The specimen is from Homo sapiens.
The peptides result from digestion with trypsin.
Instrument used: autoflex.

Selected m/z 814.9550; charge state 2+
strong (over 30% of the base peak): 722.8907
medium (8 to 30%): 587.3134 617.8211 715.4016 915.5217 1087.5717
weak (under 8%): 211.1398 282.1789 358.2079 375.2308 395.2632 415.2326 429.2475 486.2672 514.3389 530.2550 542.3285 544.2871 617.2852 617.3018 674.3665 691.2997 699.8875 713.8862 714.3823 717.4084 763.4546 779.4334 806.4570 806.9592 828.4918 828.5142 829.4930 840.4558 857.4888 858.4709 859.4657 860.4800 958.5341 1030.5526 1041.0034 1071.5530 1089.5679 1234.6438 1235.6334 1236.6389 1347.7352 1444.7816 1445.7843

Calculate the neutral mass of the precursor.
1627.895 Da, calculated as (m/z − 1.00728) × 2.

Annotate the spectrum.
282.1789 -> b3 | 358.2079 -> y3-NH3 | 375.2308 -> y3 | 395.2632 -> b4 | 415.2326 -> int(PLFG) | 514.3389 -> a5 | 542.3285 -> b5 | 544.2871 -> y10^2 | 587.3134 -> y5 | 617.8211 -> y11^2 | 674.3665 -> y12^2 | 713.8862 -> y13-H2O^2 | 714.3823 -> b7 | 715.4016 -> y6 | 722.8907 -> y13^2 | 779.4334 -> y14^2 | 828.4918 -> y7 | 915.5217 -> y8 | 1030.5526 -> y9 | 1087.5717 -> y10 | 1234.6438 -> y11 | 1236.6389 -> b12-H2O | 1347.7352 -> y12 | 1444.7816 -> y13 | 1445.7843 -> y13 iso1

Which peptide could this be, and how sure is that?
1. AIPLFGN[+0.9840]SLKPDSLR [0.99]

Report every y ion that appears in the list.
y3, y5, y6, y7, y8, y9, y10, y11, y12, y13 and y14.

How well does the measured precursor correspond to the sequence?
Since the calculated m/z is 814.9540, the error works out to +1.3 ppm.

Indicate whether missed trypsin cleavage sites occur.
None.